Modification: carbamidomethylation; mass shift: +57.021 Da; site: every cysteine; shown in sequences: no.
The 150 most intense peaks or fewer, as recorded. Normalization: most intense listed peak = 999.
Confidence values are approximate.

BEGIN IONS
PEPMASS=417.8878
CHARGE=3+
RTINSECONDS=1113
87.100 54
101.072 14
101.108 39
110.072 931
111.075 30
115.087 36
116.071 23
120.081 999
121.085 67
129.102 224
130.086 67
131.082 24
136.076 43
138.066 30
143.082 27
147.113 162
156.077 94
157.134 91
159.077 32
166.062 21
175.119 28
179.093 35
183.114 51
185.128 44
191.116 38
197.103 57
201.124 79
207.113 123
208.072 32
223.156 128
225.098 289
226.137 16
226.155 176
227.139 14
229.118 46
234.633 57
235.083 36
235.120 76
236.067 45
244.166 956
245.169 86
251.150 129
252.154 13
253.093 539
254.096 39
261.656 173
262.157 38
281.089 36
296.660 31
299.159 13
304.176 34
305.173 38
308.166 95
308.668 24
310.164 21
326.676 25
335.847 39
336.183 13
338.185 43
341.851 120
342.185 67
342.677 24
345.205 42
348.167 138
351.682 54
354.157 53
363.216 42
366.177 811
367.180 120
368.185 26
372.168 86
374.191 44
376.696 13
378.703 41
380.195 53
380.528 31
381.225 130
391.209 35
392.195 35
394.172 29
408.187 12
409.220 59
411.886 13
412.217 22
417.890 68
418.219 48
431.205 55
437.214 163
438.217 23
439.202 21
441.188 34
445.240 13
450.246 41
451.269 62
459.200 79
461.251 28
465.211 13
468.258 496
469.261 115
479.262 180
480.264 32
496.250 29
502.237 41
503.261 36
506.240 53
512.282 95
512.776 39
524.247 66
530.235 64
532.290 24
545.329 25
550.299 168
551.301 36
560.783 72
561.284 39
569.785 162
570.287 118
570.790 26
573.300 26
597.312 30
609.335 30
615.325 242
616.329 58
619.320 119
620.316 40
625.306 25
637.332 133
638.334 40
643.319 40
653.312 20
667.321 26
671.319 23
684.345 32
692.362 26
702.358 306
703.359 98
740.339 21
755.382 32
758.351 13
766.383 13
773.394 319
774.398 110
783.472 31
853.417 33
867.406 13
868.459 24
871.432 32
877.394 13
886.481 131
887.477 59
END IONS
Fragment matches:
147.113,y1
244.166,y2
381.225,y3
191.116,y3^2+
468.258,y4
234.633,y4^2+
615.325,y5
308.166,y5^2+
702.358,y6
351.682,y6^2+
773.394,y7
886.481,y8
341.851,y9^3+
569.785,y10^2+
380.195,y10^3+
229.118,b2
366.177,b3
479.262,b4
550.299,b5
637.332,b6
871.432,b8
129.102,y1-H2O
130.086,y1-NH3
226.155,y2-H2O
363.216,y3-H2O
450.246,y4-H2O
597.312,y5-H2O
299.159,y5-H2O^2+
684.345,y6-H2O
342.677,y6-H2O^2+
755.382,y7-H2O
560.783,y10-H2O^2+
348.167,b3-H2O
461.251,b4-H2O
532.290,b5-H2O
619.320,b6-H2O
310.164,b6-H2O^2+
766.383,b7-H2O
853.417,b8-H2O
201.124,a2
338.185,a3
451.269,a4
609.335,a6
411.886,prec-H2O^3+
412.217,prec-NH3^3+
417.890,prec^3+
131.082,internal AS-CO
157.134,internal IA-CO
159.077,internal AS
185.128,internal IA
197.103,internal SH-CO
223.156,internal HI-CO
225.098,internal SH
235.120,internal HP
251.150,internal HI
253.093,internal DH
354.157,internal FSH-H2O
372.168,internal FSH
409.220,internal HIAS
437.214,internal DHIA
459.200,internal SFSH
101.108,immonium K
110.072,immonium H
120.081,immonium F
111.075,immonium H iso1
121.085,immonium F iso1
245.169,y2 iso1
252.154,internal HI iso1
254.096,internal DH iso1
308.668,y5^2+ iso1
342.185,y9^3+ iso1
367.180,b3 iso1
368.185,b3 iso2
380.528,y10^3+ iso1
418.219,prec^3+ iso1
438.217,internal DHIA iso1
469.261,y4 iso1
480.264,b4 iso1
551.301,b5 iso1
561.284,y10-H2O^2+ iso1
570.287,y10^2+ iso1
570.790,y10^2+ iso2
616.329,y5 iso1
620.316,b6-H2O iso1
638.334,b6 iso1
703.359,y6 iso1
774.398,y7 iso1
887.477,y8 iso1
Candidate: LDHIASFSHPK - 99%
Molecular formula: C57H86N16O16
Precursor error: +0.6 ppm
Neutral mass: 1250.642 Da
Order not fixed by the main ion series: none

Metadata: Taxon: Photorhabdus laumondii. Enzymatic digestion was performed using trypsin. The mass spectrometer used for acquisition was Q Exactive.